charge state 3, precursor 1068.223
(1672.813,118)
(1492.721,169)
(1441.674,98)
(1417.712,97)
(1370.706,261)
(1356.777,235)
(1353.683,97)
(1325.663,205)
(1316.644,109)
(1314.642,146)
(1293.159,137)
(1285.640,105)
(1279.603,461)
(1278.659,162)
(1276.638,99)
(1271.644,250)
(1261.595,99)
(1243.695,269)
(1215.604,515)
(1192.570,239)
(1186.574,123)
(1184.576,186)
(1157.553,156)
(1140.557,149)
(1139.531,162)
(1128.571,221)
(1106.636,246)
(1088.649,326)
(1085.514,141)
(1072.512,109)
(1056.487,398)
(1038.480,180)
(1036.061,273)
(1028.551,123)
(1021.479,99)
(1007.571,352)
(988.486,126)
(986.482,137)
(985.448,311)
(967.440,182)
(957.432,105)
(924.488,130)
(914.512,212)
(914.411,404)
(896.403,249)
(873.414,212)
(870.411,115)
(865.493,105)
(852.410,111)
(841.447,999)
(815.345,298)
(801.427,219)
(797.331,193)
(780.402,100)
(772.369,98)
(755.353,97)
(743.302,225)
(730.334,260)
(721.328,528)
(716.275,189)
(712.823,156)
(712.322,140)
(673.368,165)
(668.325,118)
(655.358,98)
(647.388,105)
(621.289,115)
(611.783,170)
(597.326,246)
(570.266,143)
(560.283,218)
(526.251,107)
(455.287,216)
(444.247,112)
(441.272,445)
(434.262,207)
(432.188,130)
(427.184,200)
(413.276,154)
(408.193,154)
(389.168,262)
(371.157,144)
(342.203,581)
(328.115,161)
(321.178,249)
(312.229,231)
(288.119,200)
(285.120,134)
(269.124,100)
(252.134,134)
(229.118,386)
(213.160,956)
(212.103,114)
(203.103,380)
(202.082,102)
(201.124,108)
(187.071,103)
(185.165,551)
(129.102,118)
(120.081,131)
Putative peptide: no confident match
Precursor neutral mass: 3201.647 Da

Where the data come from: Species: Borreliella burgdorferi. Proteome resource for common Borrelia burgdorferi isolates, built from total proteome, secretome and membrane proteome datasets of laboratory and infective isolates grown under different conditions. These runs cover B31 in stationary phase, surface-biotinylated membrane proteome of B31-5A4, and a high pH fractionated total proteome of B31-5A4. Sample conditions: run type: fraction series; strain: B31-5A4; extract: total proteome, high pH reversed-phase fractionation; fraction: fraction 6.